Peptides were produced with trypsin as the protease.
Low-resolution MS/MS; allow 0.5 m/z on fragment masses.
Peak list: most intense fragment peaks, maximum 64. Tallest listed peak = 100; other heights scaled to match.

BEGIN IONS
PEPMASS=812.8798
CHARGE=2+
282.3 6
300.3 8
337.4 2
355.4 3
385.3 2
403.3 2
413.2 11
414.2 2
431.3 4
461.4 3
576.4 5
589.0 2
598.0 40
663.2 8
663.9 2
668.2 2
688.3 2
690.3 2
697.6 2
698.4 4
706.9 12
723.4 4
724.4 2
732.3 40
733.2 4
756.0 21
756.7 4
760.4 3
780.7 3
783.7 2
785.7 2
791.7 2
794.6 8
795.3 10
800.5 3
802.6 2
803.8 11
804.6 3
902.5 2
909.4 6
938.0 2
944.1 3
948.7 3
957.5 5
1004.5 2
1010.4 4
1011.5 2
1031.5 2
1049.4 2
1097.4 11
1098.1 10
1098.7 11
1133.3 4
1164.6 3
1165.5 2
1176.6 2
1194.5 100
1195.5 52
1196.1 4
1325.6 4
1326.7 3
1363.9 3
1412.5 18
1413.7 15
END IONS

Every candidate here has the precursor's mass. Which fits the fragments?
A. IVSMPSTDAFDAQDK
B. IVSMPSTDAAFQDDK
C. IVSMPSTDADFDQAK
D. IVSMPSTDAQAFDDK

Answer: A (IVSMPSTDAFDAQDK).

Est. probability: 99%
Ion assignments:
m/z 461.4: y4
m/z 576.4: y5
m/z 723.4: y6
m/z 794.6: y7
m/z 909.4: y8
m/z 1010.4: y9
m/z 1097.4: y10
m/z 1194.5: y11
m/z 598.0: y11++
m/z 1325.6: y12
m/z 663.2: y12++
m/z 1412.5: y13
m/z 706.9: y13++
m/z 300.3: b3
m/z 431.3: b4
m/z 902.5: b9
m/z 1049.4: b10
m/z 1164.6: b11
m/z 282.3: b3-H2O
m/z 413.2: b4-H2O
m/z 698.4: b7-H2O
m/z 1031.5: b10-H2O
m/z 403.3: a4
m/z 803.8: parent-H2O++
m/z 414.2: b4-H2O iso1
m/z 724.4: y6 iso1
m/z 1011.5: y9 iso1
m/z 1165.5: b11 iso1
m/z 1195.5: y11 iso1
m/z 1326.7: y12 iso1
m/z 1413.7: y13 iso1